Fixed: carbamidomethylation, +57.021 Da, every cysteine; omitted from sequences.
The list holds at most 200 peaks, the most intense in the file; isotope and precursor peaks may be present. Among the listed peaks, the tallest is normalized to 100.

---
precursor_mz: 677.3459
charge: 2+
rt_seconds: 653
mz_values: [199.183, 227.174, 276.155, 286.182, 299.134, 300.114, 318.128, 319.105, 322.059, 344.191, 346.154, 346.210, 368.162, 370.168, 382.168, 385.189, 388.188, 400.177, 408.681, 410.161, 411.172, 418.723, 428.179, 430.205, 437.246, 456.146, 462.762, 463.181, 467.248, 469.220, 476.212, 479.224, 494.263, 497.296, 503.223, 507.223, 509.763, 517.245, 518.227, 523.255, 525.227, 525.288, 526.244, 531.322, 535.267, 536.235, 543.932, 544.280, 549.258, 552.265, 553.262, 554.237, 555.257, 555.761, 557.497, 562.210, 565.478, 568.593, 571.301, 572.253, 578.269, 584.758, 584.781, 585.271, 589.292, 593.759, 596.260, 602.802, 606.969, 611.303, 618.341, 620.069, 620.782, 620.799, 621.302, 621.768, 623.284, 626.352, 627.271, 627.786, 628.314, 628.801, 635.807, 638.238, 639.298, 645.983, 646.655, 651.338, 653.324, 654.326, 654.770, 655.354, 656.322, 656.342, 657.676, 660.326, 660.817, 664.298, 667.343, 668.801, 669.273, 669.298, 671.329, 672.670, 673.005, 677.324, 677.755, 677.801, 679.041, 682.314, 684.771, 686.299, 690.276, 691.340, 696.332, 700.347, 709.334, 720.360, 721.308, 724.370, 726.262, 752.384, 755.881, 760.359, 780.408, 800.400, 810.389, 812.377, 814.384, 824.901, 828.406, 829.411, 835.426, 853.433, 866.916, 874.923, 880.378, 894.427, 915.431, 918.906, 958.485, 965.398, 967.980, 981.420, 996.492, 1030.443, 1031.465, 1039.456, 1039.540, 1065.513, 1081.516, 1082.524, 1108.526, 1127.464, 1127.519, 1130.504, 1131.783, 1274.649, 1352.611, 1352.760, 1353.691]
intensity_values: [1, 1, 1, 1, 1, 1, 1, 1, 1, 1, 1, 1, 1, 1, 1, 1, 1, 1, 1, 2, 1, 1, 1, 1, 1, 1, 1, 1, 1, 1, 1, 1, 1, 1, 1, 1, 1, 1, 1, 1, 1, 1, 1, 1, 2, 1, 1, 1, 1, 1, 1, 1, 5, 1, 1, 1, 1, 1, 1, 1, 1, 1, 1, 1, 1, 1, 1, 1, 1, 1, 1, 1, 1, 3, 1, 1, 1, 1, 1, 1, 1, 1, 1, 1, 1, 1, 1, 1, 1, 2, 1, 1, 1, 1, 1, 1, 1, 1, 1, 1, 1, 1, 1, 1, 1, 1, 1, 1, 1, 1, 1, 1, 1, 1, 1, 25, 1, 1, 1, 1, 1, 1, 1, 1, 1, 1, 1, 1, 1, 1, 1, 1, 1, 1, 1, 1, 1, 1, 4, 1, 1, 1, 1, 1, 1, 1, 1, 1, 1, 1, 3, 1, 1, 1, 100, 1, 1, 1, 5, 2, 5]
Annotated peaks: 199.18: a2 | 227.17: b2 | 276.16: y2 | 507.22: y9-NH3^2+ | 525.23: int. PDSQP | 555.26: y10-H2O^2+ | 555.76: y10-H2O^2+ M+1 | 620.80: y11^2+ | 621.30: y11^2+ M+1 | 700.35: y6 | 810.39: y7-H2O | 828.41: y7 | 829.41: y7 M+1 | 915.43: y8 | 1030.44: y9 | 1127.52: y10 | 1353.69: parent
Likeliest peptide: ILPDSQPPTEEK (0.90)
PTMs: none
Theoretical neutral mass: 1352.6824 Da
Precursor error: -3.8 ppm
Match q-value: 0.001
Precursor neutral mass: 1352.677 Da
Stretches of unproven order: P7-E10, E11-K12

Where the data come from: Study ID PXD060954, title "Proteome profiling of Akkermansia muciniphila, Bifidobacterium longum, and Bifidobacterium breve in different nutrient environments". The origin of the sample is Akkermansia muciniphila ATCC BAA-835. Conditions of this sample: strain: ATCC BAA-835; treatment: monoculture; medium: BHI base medium; material: cell pellet; time: 24 h. Proteins were cut into peptides with trypsin. MS/MS acquired on timsTOF Pro.